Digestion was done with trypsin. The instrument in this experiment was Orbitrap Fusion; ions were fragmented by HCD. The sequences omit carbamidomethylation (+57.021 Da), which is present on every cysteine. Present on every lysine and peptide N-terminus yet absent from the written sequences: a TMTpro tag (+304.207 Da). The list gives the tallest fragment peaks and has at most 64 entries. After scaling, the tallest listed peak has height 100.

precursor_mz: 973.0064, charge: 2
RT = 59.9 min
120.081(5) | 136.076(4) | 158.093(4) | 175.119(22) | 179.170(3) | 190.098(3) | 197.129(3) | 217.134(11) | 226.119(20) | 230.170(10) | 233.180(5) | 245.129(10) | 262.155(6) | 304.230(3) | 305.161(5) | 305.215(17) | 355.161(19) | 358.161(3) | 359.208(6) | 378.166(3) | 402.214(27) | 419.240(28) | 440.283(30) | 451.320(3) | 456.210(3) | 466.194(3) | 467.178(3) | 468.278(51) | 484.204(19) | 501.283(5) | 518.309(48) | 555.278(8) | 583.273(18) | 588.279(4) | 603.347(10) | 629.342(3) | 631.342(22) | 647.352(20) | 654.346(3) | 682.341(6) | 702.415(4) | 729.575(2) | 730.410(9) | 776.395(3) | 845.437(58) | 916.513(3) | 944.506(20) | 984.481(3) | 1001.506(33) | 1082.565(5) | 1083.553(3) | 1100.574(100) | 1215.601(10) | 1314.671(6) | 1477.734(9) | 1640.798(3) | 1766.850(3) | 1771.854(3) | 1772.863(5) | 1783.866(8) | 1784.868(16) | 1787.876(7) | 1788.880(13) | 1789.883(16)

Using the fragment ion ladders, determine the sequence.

The precursor is at m/z 973.0064, its charge is 2+, and its neutral mass is 1943.998 Da.

y series, read from the C-terminus, beginning at water plus a proton (19.018):
y1 175.119: +156.101 = R
y3 419.240: +244.121 = a mass that would fit F + P, or L/I + M
y4 518.309: +99.069 = V
y5 647.352: +129.043 = E
y6 776.395: +129.043 = E
y8 1001.506: +225.111 = a mass that would fit P + Q
y9 1100.574: +99.068 = V
y10 1215.601: +115.027 = D
y11 1314.671: +99.070 = V
y12 1477.734: +163.063 = Y
Subtract the last y ion from the whole peptide (MH+): 467.27 = Y with the terminal +304.21

The b series is read from the N-terminus and starts from a proton (1.007):
b1 468.278: +467.271 = Y with the terminal +304.21
b2 631.342: +163.064 = Y
b3 730.410: +99.068 = V
b4 845.437: +115.027 = D
b5 944.506: +99.069 = V

So far the sequence reads YYVDV[225.111 Da]EEV[244.121 Da]R, with masses in place of the unread parts.

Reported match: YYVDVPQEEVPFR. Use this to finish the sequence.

Gap 225.111 -> PQ (225.111)
Gap 244.121 -> PF (244.121)
Total: 1943.995 Da calculated, 1943.998 Da from the precursor.

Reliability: 99%
Fragment ions: y9 at 1100.57, b4 at 845.44, b1 at 468.28, y4 at 518.31, y8 at 1001.51, a1 at 440.28, y3 at 419.24, y3-NH3 at 402.21, b2 at 631.34, y1 at 175.12, b5 at 944.51, y5 at 647.35, int(PQ) at 226.12, int(PQEE) at 484.20, int(PQE) at 355.16, int(PQEEV) at 583.27, intact tag at 305.22, int(PF-CO) at 217.13, int(PF) at 245.13, a2 at 603.35, y10 at 1215.60, b3 at 730.41, y12 at 1477.73, y11 at 1314.67, y4-NH3 at 501.28, y9-H2O at 1082.57, y2-NH3 at 305.16, immonium F at 120.08, y1-NH3 at 158.09, immonium Y at 136.08, a3 at 702.42, y6 at 776.40, y9-NH3 at 1083.55, a5 at 916.51, y8-NH3 at 984.48, int(VP) at 197.13, y5-H2O at 629.34, int(YVD) at 378.17, int(EEV) at 358.16